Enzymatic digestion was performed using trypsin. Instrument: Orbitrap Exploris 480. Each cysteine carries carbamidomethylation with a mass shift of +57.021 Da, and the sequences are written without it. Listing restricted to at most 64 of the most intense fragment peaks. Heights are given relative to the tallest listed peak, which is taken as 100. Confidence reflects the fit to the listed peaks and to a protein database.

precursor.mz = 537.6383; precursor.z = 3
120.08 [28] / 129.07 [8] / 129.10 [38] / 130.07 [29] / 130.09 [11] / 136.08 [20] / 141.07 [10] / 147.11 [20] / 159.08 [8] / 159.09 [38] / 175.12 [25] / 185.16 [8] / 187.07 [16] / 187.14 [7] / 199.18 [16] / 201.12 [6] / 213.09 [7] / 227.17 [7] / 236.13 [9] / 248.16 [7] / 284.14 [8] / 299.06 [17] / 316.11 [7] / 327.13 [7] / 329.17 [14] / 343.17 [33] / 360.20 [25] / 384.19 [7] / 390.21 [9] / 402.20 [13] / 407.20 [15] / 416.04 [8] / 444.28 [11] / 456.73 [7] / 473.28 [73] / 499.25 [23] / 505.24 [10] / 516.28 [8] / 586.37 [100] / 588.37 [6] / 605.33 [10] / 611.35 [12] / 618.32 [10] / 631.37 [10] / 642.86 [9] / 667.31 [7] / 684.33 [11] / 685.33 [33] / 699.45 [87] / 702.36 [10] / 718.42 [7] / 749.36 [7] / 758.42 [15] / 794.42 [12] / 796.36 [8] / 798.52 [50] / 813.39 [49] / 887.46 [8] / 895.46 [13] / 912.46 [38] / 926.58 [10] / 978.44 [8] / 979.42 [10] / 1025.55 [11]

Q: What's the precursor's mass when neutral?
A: 1609.893 Da, which is the difference m/z − 1.00728 multiplied by 3.

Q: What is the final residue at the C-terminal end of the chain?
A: It is arginine (R).

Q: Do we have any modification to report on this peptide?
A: No, none.

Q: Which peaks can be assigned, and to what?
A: 175.12: y1, 360.20: y3, 473.28: y4, 586.37: y5, 699.45: y6, 798.52: y7, 926.58: y8, 402.20: b4, 499.25: b5, 685.33: b6, 343.17: b6++, 813.39: b7, 407.20: b7++, 912.46: b8, 456.73: b8++, 1025.55: b9, 384.19: b4-H2O, 796.36: b7-NH3, 159.08: internal GE-CO, 187.07: internal GE, 199.18: internal LL-CO, 227.17: internal LL, 284.14: internal PW, 159.09: Imm-W

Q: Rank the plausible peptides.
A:
- KGESPWQVLLLNAR [high, 99%]

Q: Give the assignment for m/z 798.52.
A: The signal at m/z 798.52 is annotated y7: the last 7 residues (VLLLNAR), charge 1+.

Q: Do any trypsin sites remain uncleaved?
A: 1, after K1.